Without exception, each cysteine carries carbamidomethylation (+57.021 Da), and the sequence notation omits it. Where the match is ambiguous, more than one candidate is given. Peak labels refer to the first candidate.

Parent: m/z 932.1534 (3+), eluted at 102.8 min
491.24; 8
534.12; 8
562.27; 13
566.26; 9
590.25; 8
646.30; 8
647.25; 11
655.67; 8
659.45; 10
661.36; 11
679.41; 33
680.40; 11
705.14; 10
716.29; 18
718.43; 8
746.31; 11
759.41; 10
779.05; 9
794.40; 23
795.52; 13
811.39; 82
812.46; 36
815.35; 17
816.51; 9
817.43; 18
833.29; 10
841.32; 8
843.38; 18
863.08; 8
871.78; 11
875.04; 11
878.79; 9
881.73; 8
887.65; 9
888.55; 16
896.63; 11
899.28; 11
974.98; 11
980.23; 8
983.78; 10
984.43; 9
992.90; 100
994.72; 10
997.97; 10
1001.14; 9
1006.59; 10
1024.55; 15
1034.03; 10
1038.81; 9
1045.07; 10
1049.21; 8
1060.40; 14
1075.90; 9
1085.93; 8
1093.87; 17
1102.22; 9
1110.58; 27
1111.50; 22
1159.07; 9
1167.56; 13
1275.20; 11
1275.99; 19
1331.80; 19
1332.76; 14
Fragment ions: 811.39 (y8) | 974.98 (y18²⁺) | 679.41 (y19³⁺) | 646.30 (b6) | 759.41 (b7) | 655.67 (b12²⁺) | 705.14 (b13²⁺) | 871.78 (b16²⁺) | 992.90 (b18²⁺) | 1275.20 (b24²⁺) | 794.40 (y8-NH3) | 1110.58 (y11 or y21²⁺) | 795.52 (y8-NH3 13C) | 812.46 (y8 13C)
Suggested sequence: DAFKLAISNPDHVFEGLEPPKSGVIN
Confidence in the match: strong
Theoretical neutral mass: 2793.4337 Da; Mass error: +1.7 ppm; Share of listed intensity explained: 40%; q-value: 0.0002; From protein: Eukaryotic translation initiation factor 2 subunit alpha (tif211, P56286); Location: 143-168; Measured neutral mass: 2793.438 Da

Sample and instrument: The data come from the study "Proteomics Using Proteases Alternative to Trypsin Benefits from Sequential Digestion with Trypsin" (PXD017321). Sample origin: Schizosaccharomyces pombe OY26. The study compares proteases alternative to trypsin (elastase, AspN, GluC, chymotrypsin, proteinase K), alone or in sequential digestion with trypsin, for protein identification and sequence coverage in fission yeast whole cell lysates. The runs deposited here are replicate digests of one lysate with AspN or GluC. Recorded for this sample: strain: oy26; material: whole cell lysate; extract: in-gel digest with AspN. The proteins had been digested by Asp-N. Tandem mass spectra were obtained on LTQ Orbitrap Elite by means of CID fragmentation. Fragment tolerance: 0.5 m/z.